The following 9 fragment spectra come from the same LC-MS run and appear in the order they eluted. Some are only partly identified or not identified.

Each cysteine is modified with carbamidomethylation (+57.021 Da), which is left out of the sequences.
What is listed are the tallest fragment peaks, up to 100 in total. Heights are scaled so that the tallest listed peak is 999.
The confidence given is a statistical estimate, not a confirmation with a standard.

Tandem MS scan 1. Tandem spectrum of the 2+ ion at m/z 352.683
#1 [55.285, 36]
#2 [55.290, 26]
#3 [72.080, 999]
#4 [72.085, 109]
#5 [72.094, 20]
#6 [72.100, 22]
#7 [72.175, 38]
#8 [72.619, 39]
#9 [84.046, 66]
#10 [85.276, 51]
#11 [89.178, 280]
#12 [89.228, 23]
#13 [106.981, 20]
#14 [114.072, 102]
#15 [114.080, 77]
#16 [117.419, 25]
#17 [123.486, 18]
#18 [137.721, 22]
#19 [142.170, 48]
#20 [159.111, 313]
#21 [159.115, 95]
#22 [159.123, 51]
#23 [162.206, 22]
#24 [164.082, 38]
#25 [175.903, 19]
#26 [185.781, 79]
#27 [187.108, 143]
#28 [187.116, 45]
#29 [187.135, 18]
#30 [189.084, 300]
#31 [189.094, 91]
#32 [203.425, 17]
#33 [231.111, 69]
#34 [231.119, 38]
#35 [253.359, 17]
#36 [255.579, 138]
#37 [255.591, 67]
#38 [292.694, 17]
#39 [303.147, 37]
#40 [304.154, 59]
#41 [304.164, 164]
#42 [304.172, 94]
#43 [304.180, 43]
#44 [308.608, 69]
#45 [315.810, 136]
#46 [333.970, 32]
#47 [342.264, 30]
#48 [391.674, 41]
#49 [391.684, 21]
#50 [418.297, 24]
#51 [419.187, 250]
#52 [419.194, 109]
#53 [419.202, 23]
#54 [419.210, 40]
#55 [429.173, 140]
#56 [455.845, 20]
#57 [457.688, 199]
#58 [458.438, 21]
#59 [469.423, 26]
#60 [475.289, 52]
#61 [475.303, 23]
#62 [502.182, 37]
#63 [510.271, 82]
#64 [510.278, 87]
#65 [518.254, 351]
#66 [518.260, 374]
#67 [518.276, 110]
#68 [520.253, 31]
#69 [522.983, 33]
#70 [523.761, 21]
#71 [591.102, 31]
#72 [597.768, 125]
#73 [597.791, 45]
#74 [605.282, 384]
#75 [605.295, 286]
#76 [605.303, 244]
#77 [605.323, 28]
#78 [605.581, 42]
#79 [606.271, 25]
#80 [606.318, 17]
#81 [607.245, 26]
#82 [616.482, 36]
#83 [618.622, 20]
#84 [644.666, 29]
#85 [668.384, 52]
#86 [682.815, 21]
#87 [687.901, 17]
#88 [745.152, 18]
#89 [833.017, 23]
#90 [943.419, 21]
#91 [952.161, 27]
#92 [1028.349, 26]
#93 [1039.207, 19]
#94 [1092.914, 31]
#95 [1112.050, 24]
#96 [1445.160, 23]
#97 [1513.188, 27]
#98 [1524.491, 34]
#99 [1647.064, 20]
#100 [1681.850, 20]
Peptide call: unassigned

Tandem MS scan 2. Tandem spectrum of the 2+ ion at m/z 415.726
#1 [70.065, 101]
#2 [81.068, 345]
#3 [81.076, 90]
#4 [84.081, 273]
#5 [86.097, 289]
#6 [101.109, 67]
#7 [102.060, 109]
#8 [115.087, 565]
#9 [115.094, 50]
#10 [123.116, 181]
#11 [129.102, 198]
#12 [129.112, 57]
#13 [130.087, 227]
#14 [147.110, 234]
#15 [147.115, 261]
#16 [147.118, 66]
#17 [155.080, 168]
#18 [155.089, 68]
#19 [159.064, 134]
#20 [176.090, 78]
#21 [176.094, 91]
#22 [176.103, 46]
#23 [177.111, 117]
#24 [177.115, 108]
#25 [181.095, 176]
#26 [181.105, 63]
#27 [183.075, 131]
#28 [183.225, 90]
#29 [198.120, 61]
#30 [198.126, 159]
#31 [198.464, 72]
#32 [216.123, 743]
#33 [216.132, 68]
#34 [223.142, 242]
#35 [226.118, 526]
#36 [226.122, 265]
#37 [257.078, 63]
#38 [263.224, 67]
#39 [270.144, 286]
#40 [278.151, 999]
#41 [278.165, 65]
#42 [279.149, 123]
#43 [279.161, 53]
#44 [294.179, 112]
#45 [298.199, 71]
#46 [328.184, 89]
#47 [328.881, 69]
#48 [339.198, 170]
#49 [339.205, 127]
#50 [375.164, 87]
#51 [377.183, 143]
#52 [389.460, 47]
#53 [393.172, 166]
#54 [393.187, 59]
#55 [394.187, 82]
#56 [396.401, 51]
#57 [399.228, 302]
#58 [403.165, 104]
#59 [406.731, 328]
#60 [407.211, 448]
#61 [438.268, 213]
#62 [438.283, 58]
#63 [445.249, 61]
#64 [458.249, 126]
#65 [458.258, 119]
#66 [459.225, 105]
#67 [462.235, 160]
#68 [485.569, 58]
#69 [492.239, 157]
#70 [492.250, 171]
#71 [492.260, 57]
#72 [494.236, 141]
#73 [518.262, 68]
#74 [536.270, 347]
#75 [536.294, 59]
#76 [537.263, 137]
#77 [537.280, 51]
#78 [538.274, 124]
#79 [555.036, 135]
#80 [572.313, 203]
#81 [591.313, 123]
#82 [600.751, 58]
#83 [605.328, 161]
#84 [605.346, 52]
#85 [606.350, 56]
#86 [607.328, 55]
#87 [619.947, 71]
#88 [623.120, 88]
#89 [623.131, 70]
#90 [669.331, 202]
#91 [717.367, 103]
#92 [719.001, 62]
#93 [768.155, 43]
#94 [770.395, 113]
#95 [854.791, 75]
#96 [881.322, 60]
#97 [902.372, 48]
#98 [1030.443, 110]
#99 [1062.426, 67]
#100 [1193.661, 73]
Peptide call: [Delta:H(2)C(2)]-AQLVDMK, good, 90%
What each peak is:
70.07 → a1+
84.08 → Imm-K-NH3
86.10 → Imm-L/I
101.11 → Imm-K
129.10 → y1-H2O+
130.09 → y1-NH3+
147.12 → y1+
198.13 → a2+
226.12 → b2+
278.15 → y2+
328.18 → internal LVD
339.21 → b3+
375.16 → y3-H2O+
393.19 → y3+
407.21 → p-NH3++
438.27 → b4+
459.23 → internal LVDM
492.25 → y4+
536.27 → b5-NH3+
605.33 → y5+

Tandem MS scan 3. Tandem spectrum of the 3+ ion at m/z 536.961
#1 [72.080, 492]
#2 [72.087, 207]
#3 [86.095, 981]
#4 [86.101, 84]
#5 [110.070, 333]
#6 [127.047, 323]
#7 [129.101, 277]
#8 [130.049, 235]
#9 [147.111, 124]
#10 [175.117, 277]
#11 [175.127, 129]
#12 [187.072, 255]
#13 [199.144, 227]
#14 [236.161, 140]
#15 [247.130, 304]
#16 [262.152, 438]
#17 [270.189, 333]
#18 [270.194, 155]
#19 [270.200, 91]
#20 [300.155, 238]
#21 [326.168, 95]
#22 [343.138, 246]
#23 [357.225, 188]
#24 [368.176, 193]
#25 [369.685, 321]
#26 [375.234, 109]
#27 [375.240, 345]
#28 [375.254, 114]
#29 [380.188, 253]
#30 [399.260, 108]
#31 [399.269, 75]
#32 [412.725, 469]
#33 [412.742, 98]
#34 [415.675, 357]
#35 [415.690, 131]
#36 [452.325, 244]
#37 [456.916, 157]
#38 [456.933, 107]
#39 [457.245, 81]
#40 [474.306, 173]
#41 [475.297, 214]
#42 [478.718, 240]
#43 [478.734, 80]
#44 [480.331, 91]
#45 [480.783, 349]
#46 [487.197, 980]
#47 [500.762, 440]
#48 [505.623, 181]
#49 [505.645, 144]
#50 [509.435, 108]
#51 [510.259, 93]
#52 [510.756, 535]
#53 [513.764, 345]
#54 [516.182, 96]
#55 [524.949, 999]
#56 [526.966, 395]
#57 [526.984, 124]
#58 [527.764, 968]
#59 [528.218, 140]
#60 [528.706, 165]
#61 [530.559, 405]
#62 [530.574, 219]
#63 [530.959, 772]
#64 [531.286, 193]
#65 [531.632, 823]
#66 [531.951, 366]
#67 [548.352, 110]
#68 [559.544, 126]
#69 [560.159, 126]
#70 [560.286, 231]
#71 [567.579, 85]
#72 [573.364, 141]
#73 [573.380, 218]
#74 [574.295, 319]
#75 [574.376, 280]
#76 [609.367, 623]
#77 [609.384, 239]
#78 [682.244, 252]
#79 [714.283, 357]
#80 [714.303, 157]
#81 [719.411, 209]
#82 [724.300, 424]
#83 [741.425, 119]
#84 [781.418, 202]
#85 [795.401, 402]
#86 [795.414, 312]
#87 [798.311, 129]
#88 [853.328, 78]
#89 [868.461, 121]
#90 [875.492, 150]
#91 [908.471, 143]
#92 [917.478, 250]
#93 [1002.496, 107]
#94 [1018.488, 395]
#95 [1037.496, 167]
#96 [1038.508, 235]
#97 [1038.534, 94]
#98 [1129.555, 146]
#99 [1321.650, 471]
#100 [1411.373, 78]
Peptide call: RIPIEDGSGE[Dehydrated]VVLSR, fair, 75%; else RIPIEDGS[Dehydrated]GEVVLSR, speculative, 5%
The doubt is over which residue is modified.
What each peak is for the leading candidate:
72.08 → Imm-V
86.10 → Imm-L/I
175.12 → y1+
262.15 → y2+
270.19 → b2+
357.23 → y3-H2O+
375.23 → y3+
399.26 → internal VVLS
474.31 → y4+
480.33 → b4+
500.76 → y10++
530.96 → p-H2O+++
531.29 → p-NH3+++
573.36 → y5+
609.37 → b5+
741.43 → y7+
781.42 → b7+
868.46 → b8+
1018.49 → b10-H2O+
1129.56 → y11+
1321.65 → y13-H2O+

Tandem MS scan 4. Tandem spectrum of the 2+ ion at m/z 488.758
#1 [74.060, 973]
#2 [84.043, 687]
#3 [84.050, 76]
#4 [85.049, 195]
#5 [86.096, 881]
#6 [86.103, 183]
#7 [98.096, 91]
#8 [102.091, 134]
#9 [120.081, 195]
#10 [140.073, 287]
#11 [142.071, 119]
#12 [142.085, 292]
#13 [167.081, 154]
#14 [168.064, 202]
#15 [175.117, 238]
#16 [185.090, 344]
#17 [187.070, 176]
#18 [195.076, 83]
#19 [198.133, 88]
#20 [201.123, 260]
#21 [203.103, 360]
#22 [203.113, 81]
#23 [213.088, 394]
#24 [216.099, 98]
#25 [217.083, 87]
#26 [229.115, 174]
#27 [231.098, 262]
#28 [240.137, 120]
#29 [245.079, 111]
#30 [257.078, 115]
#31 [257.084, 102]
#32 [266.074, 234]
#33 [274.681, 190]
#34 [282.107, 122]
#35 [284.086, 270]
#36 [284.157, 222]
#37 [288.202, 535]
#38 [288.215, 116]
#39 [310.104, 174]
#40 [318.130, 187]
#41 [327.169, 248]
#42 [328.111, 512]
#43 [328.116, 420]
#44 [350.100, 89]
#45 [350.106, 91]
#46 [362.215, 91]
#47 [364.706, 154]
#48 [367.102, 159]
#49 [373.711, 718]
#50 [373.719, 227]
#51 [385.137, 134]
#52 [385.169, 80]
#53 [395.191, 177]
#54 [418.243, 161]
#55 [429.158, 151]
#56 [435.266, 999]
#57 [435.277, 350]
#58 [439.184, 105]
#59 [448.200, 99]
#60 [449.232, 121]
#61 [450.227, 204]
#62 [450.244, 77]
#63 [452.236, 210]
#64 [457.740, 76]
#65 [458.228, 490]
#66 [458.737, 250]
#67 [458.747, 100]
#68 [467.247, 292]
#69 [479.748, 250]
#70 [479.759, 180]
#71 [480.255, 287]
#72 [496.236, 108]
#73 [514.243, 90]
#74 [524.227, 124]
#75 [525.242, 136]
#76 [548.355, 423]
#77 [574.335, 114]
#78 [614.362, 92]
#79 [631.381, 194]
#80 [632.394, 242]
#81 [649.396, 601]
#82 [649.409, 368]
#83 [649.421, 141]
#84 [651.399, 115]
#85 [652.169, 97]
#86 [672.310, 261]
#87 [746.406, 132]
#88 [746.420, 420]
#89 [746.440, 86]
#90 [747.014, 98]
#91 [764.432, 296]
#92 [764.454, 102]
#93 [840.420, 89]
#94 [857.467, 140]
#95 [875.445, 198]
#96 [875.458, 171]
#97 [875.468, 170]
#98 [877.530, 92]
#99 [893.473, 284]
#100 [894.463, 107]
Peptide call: T[Dehydrated]EDTIFLR, fair, 70%; else TE[Dehydrated]DTIFLR, speculative, 10%; else TED[Dehydrated]TIFLR, speculative, 5%
The doubt is over which residue is modified.
What each peak is for the leading candidate:
74.06 → Imm-T
84.04 → Imm-E-H2O
86.10 → Imm-L/I
120.08 → Imm-F
175.12 → y1+
185.09 → a2+
195.08 → b2-H2O+
213.09 → b2+
274.68 → y4++
288.20 → y2+
310.10 → b3-H2O+
328.12 → b3+
373.71 → y6-H2O++
418.24 → y3-NH3+
429.16 → b4+
435.28 → y3+
479.75 → p-H2O++
480.26 → p-NH3++
524.23 → b5-H2O+
548.36 → y4+
631.38 → y5-H2O+
649.41 → y5+
746.42 → y6-H2O+
764.43 → y6+
875.46 → y7-H2O+
893.47 → y7+

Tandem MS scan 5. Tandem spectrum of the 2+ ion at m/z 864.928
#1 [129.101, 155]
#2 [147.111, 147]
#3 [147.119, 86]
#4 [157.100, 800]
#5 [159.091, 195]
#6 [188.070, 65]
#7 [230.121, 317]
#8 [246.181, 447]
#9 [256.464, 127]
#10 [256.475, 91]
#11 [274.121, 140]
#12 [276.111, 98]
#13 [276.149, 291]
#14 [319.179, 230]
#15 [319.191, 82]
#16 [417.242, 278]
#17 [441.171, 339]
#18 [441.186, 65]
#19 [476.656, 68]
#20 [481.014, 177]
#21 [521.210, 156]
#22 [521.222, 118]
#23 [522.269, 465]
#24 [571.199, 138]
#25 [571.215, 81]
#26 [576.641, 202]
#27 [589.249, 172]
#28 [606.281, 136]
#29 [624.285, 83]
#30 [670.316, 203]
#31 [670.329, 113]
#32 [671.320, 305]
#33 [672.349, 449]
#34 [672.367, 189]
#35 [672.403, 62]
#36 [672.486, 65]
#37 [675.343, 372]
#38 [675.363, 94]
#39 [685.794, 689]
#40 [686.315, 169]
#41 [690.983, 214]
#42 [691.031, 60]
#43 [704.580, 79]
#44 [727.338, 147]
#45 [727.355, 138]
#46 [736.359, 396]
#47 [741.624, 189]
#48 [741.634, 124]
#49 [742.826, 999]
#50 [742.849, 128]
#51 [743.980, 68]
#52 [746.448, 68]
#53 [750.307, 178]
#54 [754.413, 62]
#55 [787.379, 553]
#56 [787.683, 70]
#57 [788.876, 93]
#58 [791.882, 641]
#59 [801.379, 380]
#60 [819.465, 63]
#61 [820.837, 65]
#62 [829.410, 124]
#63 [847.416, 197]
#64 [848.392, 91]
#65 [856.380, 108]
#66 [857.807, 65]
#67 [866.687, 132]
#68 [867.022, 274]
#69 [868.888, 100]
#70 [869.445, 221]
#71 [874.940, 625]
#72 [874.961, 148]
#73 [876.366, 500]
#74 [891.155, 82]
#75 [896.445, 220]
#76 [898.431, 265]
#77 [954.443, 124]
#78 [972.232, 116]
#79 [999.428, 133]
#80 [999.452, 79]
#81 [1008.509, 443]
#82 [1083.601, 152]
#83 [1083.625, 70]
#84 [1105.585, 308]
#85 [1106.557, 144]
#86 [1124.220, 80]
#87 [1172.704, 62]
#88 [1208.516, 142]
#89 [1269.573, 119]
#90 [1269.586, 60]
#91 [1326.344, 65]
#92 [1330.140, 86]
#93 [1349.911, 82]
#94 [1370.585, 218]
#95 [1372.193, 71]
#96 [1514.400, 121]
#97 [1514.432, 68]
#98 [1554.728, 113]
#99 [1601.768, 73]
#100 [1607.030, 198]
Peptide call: GVGWSHPLPQCEIVK, carrying a sodium ion in place of a proton (+21.982 Da) at an undetermined site, speculative, 25%
What each peak is:
129.10 → a2+
147.11 → y1+
159.09 → Imm-W
246.18 → y2+
606.28 → b6-H2O+
624.29 → b6+
670.32 → y5+
685.79 → b12++
791.88 → b14++
1008.51 → y8+
1370.59 → b12+
1554.73 → y13-H2O+

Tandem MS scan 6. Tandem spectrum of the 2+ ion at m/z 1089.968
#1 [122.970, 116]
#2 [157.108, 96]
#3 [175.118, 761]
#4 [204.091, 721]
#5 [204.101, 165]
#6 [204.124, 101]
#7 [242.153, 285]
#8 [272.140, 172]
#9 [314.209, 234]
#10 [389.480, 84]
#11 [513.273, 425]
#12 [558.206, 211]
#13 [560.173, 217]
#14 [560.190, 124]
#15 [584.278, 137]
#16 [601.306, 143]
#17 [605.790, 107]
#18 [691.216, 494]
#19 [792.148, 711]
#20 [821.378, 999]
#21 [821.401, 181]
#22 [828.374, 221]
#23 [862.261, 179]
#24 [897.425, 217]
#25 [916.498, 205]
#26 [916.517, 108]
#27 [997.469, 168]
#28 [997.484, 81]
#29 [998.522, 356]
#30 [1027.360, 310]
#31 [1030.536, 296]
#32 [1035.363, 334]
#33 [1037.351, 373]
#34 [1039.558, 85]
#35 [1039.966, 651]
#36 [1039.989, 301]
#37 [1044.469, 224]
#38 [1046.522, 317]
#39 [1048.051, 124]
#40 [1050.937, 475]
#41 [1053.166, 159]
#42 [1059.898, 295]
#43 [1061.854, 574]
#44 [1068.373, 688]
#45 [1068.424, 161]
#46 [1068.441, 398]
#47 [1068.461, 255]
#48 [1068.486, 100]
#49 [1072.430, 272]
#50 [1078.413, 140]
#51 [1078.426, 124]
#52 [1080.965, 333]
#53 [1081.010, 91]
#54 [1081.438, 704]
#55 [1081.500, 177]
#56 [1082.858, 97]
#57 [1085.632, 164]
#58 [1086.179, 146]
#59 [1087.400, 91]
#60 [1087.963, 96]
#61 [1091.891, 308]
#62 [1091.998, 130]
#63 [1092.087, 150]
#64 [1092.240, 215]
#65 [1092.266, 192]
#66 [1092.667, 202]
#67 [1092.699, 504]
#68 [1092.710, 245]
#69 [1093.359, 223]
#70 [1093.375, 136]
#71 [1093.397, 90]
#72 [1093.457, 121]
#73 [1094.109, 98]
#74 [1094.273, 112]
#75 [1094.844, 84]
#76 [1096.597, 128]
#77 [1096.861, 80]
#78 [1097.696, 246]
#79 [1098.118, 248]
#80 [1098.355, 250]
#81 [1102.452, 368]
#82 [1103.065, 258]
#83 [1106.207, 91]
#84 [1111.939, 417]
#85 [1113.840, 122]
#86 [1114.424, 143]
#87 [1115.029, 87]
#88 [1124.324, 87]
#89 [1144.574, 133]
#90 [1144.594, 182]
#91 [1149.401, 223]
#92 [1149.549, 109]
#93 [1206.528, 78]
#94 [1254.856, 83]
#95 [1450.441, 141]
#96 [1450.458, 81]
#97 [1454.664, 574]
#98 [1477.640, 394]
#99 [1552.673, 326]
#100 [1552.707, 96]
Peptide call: VYCDMNTENGGWTVIQNR with a sodium ion in place of a proton (+21.982 Da) (unlocalised), speculative, 35%
What each peak is:
157.11 → y1-H2O+
175.12 → y1+
272.14 → y2-NH3+
513.27 → y4-NH3+
560.17 → b4+
691.22 → b5+
916.50 → y7+
1030.54 → y9+
1035.36 → b8+
1080.97 → p-H2O++
1081.44 → p-NH3++
1144.59 → y10+
1149.40 → b9+

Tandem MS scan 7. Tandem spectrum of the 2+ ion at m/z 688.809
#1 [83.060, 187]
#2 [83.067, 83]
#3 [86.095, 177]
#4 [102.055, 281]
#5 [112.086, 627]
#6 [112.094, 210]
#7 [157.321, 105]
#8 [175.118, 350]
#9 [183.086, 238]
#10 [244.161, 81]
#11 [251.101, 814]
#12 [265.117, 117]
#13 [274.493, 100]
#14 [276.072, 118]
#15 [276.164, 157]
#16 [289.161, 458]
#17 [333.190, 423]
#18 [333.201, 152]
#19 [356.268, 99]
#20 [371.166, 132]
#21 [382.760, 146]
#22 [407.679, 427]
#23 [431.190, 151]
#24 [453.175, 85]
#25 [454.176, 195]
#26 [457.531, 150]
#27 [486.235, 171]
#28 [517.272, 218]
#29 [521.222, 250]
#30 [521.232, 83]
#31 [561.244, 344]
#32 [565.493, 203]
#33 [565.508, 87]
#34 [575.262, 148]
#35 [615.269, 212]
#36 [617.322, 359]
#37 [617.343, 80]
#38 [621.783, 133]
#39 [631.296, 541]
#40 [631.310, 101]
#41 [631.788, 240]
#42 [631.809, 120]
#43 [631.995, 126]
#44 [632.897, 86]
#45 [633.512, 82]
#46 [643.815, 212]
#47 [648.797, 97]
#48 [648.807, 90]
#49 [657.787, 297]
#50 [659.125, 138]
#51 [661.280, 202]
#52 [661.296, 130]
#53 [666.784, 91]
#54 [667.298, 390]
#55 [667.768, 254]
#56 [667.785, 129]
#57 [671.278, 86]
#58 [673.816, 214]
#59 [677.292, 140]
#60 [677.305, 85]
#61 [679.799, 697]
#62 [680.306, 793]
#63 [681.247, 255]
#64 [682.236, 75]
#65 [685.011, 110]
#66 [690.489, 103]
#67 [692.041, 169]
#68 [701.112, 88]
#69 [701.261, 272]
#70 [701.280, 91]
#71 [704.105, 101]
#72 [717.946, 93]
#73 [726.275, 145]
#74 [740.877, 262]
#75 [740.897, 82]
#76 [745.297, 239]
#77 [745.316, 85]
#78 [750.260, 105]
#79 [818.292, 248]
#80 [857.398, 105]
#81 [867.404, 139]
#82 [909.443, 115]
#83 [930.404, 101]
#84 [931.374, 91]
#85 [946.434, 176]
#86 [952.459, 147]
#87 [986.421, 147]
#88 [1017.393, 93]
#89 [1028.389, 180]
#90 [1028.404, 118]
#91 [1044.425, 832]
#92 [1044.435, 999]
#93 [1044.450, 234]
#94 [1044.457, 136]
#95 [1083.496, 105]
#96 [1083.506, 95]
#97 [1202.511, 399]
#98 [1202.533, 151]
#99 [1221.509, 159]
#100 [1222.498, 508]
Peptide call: DYELLCLDGTR with a sodium ion in place of a proton (+21.982 Da) (unlocalised), good, 90%
What each peak is:
86.10 → Imm-L/I
102.06 → Imm-E
112.09 → Imm-R-NH3
175.12 → y1+
251.10 → a2+
276.16 → y2+
333.19 → y3+
453.18 → y4-NH3+
521.22 → b4+
631.30 → y10++
679.80 → p-H2O++
680.31 → p-NH3++
726.28 → y6-NH3+
952.46 → y8-NH3+
1044.44 → b8+
1202.51 → b10+

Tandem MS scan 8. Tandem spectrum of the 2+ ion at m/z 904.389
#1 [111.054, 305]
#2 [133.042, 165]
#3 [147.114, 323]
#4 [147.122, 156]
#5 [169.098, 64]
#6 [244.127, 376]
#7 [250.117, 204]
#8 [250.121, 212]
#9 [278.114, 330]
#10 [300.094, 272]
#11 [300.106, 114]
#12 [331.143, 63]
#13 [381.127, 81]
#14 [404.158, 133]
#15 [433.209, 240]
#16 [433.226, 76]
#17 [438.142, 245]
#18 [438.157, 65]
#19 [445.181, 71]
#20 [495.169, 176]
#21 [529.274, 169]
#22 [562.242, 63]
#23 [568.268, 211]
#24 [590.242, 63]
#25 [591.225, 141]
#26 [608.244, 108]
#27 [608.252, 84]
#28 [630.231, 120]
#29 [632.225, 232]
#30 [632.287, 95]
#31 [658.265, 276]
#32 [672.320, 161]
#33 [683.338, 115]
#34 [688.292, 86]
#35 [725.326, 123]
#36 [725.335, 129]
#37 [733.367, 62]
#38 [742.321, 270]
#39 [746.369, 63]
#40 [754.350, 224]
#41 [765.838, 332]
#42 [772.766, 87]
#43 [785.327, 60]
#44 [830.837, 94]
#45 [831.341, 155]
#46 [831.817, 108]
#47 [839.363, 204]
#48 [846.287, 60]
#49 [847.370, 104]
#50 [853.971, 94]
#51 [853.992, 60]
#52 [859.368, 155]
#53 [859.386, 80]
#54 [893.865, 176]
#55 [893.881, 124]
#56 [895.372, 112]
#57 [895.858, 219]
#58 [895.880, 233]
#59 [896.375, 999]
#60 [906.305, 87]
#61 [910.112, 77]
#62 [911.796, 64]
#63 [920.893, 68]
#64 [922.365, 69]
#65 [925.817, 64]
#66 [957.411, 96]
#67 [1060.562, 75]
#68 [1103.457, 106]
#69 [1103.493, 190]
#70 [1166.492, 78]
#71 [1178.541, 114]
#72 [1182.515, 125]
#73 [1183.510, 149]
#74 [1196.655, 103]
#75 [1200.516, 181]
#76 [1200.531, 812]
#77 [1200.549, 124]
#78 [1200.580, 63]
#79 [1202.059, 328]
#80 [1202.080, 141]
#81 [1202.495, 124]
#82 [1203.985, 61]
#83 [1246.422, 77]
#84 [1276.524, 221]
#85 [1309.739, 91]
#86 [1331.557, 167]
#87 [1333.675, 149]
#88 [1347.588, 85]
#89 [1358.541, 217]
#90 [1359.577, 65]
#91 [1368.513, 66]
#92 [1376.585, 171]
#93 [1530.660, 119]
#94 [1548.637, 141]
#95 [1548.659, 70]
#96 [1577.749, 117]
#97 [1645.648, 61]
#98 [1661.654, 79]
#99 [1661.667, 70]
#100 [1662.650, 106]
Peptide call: NYCGLPGEYWLGNDK with a sodium ion in place of a proton (+21.982 Da) (unlocalised), good, 90%
What each peak is:
133.04 → Imm-C(cam)
147.11 → y1+
250.12 → a2+
278.11 → b2+
331.14 → internal CGL
438.14 → b3+
438.16 → y4-NH3+
495.17 → b4+
568.27 → y5+
590.24 → b5-H2O+
591.23 → b5-NH3+
608.25 → b5+
754.35 → y6+
765.84 → y13++
847.37 → y14++
895.88 → p-NH3++
1182.52 → y10-H2O+
1183.51 → y10-NH3+
1200.53 → y10+
1530.66 → y13+
1661.67 → b14+

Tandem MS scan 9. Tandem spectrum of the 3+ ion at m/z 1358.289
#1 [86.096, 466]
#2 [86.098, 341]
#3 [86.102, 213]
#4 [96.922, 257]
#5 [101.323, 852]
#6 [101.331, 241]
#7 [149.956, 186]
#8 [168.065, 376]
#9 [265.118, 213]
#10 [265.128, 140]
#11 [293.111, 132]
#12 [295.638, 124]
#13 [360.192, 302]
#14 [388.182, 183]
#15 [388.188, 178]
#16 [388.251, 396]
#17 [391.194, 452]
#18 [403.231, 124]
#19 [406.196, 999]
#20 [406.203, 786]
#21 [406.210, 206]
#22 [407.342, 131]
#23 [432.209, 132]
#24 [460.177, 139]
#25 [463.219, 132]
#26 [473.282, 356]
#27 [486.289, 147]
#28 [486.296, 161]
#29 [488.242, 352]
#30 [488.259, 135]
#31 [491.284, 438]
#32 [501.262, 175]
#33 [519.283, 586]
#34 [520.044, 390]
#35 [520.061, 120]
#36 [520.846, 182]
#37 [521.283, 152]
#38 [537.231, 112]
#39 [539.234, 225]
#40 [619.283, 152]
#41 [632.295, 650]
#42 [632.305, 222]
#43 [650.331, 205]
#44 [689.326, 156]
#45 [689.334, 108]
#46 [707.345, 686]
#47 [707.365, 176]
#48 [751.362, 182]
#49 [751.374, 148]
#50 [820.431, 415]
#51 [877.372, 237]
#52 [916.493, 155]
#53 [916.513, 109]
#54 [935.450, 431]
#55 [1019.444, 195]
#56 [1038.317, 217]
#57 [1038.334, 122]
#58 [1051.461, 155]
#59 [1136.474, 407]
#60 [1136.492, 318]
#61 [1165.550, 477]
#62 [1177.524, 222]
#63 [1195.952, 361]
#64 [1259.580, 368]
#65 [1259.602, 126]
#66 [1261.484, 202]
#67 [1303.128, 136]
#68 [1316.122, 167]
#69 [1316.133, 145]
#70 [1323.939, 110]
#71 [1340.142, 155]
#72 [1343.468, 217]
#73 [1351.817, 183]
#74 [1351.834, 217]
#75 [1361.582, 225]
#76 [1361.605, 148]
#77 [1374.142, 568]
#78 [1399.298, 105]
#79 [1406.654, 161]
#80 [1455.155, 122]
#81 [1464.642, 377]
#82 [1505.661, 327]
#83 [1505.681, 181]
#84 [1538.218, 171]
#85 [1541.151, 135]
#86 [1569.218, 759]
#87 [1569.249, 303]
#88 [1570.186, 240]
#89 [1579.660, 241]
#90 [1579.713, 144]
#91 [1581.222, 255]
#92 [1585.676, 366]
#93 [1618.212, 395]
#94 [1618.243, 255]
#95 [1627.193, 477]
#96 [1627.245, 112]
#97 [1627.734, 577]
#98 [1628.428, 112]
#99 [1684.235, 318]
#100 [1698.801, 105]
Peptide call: EYLIMGLDGATYDLEGHPQ[Deamidated]YLLDSNSWIEEMPSER, good, 85%
What each peak is:
86.10 → Imm-L/I
265.12 → a2+
293.11 → b2+
388.19 → b3-H2O+
391.19 → y3+
406.20 → b3+
488.24 → y4+
491.28 → a4+
501.26 → b4-H2O+
519.28 → b4+
521.28 → internal YLIM
619.28 → y5+
632.30 → y10++
632.31 → b5-H2O+
650.33 → b5+
689.33 → b6-H2O+
707.35 → b6+
820.43 → b7+
877.37 → y7+
935.45 → b8+
1259.58 → y21++
1316.12 → y22++
1455.16 → y24++
1464.64 → y12+
1505.68 → y25++
1579.66 → y13+
1618.21 → y28-H2O++
1627.19 → y28++

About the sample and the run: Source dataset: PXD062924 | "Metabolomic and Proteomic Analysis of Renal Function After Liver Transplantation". Sample origin: Homo sapiens. Experimental condition: run type: pooled QC; method: iterative MS/MS, 8 µl injection, HSA/immunoglobulin depleted. Protease for the digest: trypsin. Ion dissociation was performed by CID.